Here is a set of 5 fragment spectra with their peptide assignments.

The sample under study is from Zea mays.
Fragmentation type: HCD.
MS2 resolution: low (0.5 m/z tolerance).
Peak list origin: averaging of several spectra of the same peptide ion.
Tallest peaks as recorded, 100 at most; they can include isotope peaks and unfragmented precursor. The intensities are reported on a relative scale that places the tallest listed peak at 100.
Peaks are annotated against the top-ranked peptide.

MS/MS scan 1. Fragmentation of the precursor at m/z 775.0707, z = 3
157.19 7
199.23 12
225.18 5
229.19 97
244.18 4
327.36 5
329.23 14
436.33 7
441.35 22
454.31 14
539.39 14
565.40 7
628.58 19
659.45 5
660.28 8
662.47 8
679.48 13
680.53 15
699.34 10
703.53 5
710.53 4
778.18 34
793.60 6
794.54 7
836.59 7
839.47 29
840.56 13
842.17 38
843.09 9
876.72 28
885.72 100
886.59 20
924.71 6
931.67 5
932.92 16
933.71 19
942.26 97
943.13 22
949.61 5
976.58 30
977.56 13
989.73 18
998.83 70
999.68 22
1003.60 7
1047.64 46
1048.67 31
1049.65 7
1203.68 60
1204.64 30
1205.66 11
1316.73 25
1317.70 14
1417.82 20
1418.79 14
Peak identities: 157.19 y1-H2O, 229.19 b2, 441.35 b4, 565.40 y5, 628.58 y18^3+, 662.47 y6-NH3, 679.48 y6, 680.53 b7-H2O, 699.34 y20^3+, 778.18 y14^2+, 839.47 y7, 840.56 y7 isotope, 842.17 y16^2+, 876.72 y17-H2O^2+, 885.72 y17^2+, 942.26 y18^2+, 976.58 y8, 977.56 y8 isotope, 989.73 y19-H2O^2+ or b10-H2O, 998.83 y19^2+, 1047.64 y9, 1048.67 y9 isotope, 1203.68 y11, 1204.64 y11 isotope, 1316.73 y12, 1317.70 y12 isotope, 1417.82 y13, 1418.79 y13 isotope
Top candidate: DLVILSGAHTIGVAHC[Carbamidomethyl]NTFAAR
Confidence: confident

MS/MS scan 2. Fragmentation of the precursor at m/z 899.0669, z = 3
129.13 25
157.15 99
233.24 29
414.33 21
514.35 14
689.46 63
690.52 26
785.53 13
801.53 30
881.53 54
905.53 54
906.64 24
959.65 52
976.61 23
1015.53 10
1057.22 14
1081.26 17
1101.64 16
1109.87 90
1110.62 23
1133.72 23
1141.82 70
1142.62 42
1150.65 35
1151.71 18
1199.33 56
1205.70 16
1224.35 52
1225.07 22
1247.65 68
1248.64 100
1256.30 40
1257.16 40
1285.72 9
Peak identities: 157.15 y1-H2O or a2, 414.33 b4, 689.46 y6, 690.52 y6 isotope, 905.53 y8, 906.64 y8 isotope, 976.61 y9, 1015.53 y10-H2O, 1141.82 y21^2+, 1199.33 y22^2+, 1205.70 a11, 1256.30 y23^2+
Top candidate: ALNDGNEDM[Oxidation]TREENGGATDTVISNR
Confidence: probable

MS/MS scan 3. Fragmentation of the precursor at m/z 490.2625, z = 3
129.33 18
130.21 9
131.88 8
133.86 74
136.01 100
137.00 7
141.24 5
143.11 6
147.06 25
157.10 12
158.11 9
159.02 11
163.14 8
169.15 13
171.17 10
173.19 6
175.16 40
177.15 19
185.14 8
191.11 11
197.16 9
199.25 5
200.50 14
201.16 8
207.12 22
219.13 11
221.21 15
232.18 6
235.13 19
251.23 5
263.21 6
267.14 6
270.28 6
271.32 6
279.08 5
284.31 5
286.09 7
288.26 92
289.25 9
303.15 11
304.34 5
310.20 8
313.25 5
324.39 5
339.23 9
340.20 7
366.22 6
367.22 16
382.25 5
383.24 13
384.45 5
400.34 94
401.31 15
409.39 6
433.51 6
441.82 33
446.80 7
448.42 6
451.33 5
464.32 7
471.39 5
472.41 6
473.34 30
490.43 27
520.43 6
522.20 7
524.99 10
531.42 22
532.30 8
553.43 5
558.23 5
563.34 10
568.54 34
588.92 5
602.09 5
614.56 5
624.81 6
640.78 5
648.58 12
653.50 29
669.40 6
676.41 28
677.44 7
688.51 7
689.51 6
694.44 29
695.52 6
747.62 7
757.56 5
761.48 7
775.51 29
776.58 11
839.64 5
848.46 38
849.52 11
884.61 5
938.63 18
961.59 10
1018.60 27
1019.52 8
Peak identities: 136.01 imm Y, 173.19 b2, 175.16 y1, 232.18 y2, 303.15 y3, 367.22 b4, 382.25 y4-H2O, 383.24 y4-NH3, 400.34 y4, 401.31 y4 isotope, 464.32 b5, 531.42 y5, 532.30 y5 isotope, 563.34 b6, 676.41 b7 or y6-H2O, 694.44 y6, 695.52 y6 isotope, 775.51 b8, 776.58 b8 isotope, 938.63 b9
Top candidate: ATGHPVLVYMPAGR
Confidence: confident

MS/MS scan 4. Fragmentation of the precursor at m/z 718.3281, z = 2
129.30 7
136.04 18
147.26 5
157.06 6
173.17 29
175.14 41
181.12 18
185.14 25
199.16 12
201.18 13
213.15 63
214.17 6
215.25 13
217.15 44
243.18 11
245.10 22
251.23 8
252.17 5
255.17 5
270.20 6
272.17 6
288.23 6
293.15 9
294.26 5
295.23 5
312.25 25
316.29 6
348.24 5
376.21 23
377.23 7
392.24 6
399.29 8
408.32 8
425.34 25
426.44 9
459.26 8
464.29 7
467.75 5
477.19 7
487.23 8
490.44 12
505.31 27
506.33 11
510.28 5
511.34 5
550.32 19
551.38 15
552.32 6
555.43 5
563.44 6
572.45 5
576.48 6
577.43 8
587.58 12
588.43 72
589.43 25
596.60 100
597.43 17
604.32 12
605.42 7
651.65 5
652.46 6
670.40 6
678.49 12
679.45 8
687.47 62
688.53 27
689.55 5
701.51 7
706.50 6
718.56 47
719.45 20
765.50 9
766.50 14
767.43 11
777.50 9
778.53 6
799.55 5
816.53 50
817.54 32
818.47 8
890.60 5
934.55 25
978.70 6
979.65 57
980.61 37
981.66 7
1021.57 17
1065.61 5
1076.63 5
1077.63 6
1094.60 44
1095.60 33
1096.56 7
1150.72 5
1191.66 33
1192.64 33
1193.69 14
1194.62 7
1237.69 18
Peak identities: 136.04 imm Y, 175.14 y1, 217.15 a2, 245.10 b2, 295.23 y2-NH3, 312.25 y2, 408.32 y3-NH3, 425.34 y3, 426.44 y3 isotope, 490.44 y7^2+, 588.43 y4, 589.43 y4 isotope, 596.60 y9^2+, 670.40 y5-NH3, 687.47 y5, 688.53 y5 isotope, 799.55 y6-NH3, 816.53 y6, 817.54 y6 isotope, 979.65 y7, 980.61 y7 isotope, 1076.63 y8-H2O, 1077.63 y8-NH3, 1094.60 y8, 1095.60 y8 isotope, 1191.66 y9
Top candidate: DEPDYEVYLHR
Confidence: confident

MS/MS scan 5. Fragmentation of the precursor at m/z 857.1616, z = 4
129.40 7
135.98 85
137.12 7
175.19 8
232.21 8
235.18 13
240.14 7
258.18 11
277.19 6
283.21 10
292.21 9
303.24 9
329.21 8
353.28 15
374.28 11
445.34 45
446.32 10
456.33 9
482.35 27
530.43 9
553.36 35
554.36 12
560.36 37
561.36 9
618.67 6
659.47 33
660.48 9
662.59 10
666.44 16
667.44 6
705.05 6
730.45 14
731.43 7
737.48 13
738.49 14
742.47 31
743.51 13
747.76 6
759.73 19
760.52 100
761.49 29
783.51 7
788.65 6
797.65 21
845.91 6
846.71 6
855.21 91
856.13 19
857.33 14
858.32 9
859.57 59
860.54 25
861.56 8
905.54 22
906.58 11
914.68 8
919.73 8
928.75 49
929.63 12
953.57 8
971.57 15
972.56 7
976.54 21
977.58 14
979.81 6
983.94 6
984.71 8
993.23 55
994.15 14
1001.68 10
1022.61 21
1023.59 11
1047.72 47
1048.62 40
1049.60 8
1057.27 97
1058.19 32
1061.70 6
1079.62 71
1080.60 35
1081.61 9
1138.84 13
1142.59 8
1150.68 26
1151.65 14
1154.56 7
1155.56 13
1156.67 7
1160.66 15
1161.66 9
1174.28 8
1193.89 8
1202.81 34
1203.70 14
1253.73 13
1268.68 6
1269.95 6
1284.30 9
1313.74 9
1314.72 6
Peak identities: 135.98 imm Y, 175.19 y1, 232.21 y2, 303.24 y3, 374.28 y4, 445.34 y5, 446.32 y5 isotope, 560.36 y6, 561.36 y6 isotope, 659.47 y7, 660.48 y7 isotope, 662.59 b18^3+, 730.45 b6, 731.43 b6 isotope, 742.47 y8-H2O, 743.51 y8-H2O isotope, 759.73 b20^3+, 760.52 y8, 761.49 y8 isotope, 797.65 b15^2+, 859.57 y9, 860.54 y9 isotope, 928.75 b17^2+, 953.57 b8-H2O, 971.57 b8, 972.56 b8 isotope, 993.23 b18^2+, 1022.61 y10, 1023.59 y10 isotope, 1057.27 b19^2+, 1061.70 y11-H2O, 1079.62 y11, 1080.60 y11 isotope, 1138.84 b20^2+, 1150.68 y12, 1151.65 y12 isotope, 1174.28 b21^2+, 1202.81 b22^2+, 1253.73 b11, 1284.30 b23^2+, 1313.74 y13, 1314.72 y13 isotope
Top candidate: EDDRVDKLPGQPSGVDFEQYAGYVTVDAAAGR
Confidence: confident